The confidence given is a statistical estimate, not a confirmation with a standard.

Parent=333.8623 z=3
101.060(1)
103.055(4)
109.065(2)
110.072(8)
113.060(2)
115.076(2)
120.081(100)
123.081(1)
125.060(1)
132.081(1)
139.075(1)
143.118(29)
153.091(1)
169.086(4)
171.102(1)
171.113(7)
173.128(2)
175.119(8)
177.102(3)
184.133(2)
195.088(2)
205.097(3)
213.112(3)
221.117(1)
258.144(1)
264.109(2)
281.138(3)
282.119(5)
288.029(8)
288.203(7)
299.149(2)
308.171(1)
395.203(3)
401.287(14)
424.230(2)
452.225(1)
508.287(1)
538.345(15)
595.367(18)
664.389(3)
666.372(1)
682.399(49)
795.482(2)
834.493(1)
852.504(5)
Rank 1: FGLSGHILR (confidence 0.99)
Modifications: none
Molecular formula: C46H74N14O11
Precursor mass error: -1.1 ppm
Explained intensity: 85%
Bond coverage: 8 of 8
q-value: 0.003
Specificity: one end was not made by the enzyme
Peak annotations:
m/z 175.12: y1
m/z 288.20: y2
m/z 401.29: y3
m/z 538.35: y4
m/z 595.37: y5
m/z 682.40: y6
m/z 795.48: y7
m/z 852.50: y8
m/z 205.10: b2
m/z 664.39: y6-H2O
m/z 834.49: y8-H2O
m/z 177.10: a2
m/z 143.12: internal GL-CO
m/z 171.11: internal GL
m/z 195.09: internal GH
m/z 258.14: internal GLS
m/z 264.11: internal SGH-H2O
m/z 282.12: internal SGH
m/z 308.17: internal GHI
m/z 395.20: internal LSGH
m/z 110.07: imm. H
m/z 120.08: imm. F

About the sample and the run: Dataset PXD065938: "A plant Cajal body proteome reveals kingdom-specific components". organism=Nicotiana benthamiana. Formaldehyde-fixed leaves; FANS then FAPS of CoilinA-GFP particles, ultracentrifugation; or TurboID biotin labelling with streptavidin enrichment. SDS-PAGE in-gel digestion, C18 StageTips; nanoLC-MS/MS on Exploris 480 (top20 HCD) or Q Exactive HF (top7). For digestion, trypsin was used. Peaks come from MaxQuant's processed lists, in which most multiply charged fragments are given as 1+.